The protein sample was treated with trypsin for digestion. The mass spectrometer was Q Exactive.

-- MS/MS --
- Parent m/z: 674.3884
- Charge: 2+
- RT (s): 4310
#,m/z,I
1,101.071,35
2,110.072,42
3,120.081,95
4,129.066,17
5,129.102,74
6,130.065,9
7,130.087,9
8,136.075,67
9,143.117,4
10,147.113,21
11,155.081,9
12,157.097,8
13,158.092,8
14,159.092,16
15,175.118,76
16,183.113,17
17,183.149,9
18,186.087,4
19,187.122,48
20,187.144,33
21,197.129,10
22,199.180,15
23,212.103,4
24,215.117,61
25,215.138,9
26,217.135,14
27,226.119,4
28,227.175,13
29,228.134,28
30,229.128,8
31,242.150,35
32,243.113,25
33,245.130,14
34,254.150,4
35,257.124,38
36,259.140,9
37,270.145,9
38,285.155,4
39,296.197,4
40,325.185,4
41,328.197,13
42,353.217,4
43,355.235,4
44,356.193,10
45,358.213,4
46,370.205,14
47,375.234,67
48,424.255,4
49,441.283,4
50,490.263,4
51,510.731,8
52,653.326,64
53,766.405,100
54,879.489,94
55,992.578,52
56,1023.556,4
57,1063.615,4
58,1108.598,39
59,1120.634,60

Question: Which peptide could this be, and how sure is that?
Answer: GAVGALLIYDVTR
Estimated probability: 0.99

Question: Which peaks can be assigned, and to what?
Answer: 175.118 y1 +R; 375.234 y3 +VT; 490.263 y4 +D; 653.326 y5 +Y; 766.405 y6 +I; 879.489 y7 +L; 992.578 y8 +L; 1063.615 y9 +A; 1120.634 y10 +G; 129.066 b2 +GA; 228.134 b3 +V; 285.155 b4 +G; 356.193 b5 +A; 158.092 y1-NH3; 259.140 y2-NH3; 358.213 y3-NH3; 101.071 a2; 328.197 a5; 129.102 internal VG-CO; 157.097 internal VG; 199.180 internal LL-CO; 227.175 internal LL; 242.150 internal GAL; 355.235 internal GALL; 136.075 immonium Y

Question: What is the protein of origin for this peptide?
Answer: Ras-related protein RABA1a (RABA1A, P28185), residues 85 to 97.

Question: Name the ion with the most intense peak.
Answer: It is y6 at m/z 766.405: the last 6 residues (IYDVTR), charge 1+.